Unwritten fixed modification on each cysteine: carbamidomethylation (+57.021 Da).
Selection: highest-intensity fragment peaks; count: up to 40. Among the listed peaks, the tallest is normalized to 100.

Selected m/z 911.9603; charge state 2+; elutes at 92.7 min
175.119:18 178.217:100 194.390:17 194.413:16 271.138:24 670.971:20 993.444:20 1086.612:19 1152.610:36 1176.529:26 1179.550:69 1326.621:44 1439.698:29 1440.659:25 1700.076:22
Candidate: VGNILFSVETQTTEER
ID confidence: strong, 90%
Modifications: none
Chemical formula: C78H127N21O29
Precursor mass error: -2.6 ppm
Matched intensity: 42%
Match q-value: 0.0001
Source protein: Tetratricopeptide repeat protein 13 (TTC13, Q8NBP0)
Location: 699-714
Protein's organism: Homo sapiens
Neutral mass: 1821.906 Da
Ions assigned:
175.12	y1
993.44	y8
1179.55	y10
1326.62	y11
1439.70	y12
271.14	b3

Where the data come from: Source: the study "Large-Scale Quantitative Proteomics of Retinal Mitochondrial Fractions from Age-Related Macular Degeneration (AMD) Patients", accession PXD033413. The biological material was derived from Homo sapiens. Experimental condition: material: retinal pigment epithelium, organelle-enriched fraction; clinical group: early AMD (Minnesota Grading System stage 2). Protease for the digest: trypsin. MS instrument: Orbitrap Fusion Lumos.